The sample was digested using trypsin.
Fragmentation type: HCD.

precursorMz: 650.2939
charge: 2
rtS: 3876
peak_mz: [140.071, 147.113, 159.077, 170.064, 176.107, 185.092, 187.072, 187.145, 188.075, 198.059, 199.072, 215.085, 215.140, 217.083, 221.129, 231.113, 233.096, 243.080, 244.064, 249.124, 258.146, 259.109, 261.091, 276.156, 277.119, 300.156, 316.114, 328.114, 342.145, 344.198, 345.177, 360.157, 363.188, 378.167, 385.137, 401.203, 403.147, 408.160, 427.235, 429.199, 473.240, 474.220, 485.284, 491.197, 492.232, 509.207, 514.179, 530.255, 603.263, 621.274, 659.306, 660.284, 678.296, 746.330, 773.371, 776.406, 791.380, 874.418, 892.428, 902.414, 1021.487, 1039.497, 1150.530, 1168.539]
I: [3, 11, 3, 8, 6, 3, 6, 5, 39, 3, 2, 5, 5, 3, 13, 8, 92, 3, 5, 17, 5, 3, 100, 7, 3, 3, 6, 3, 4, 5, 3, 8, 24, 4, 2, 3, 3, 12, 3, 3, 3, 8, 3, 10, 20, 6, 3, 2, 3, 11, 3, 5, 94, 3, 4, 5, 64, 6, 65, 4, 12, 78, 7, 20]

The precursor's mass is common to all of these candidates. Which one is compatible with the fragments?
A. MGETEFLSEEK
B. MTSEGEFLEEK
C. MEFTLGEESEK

Candidate C.

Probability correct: 0.99
Fragment ions: 147.113 (y1+); 276.156 (y2+); 363.188 (y3+); 492.232 (y4+); 621.274 (y5+); 678.296 (y6+); 791.380 (y7+); 892.428 (y8+); 1039.497 (y9+); 1168.539 (y10+); 261.091 (b2+); 408.160 (b3+); 509.207 (b4+); 258.146 (y2-H2O+); 345.177 (y3-H2O+); 474.220 (y4-H2O+); 603.263 (y5-H2O+); 660.284 (y6-H2O+); 773.371 (y7-H2O+); 874.418 (y8-H2O+); 1021.487 (y9-H2O+); 1150.530 (y10-H2O+); 243.080 (b2-H2O+); 491.197 (b4-H2O+); 233.096 (a2+); 159.077 (GE-CO internal); 187.072 (GE internal); 187.145 (TL-CO internal); 199.072 (ES-H2O internal); 215.140 (TL internal); 217.083 (ES internal); 221.129 (FT-CO internal); 231.113 (FT-H2O internal); 249.124 (FT internal); 259.109 (EF-H2O internal); 277.119 (EF internal); 300.156 (LGE internal); 316.114 (GEE internal); 360.157 (EFT-H2O internal); 378.167 (EFT internal); 401.203 (TLGE internal); 403.147 (GEES internal); 429.199 (LGEE internal)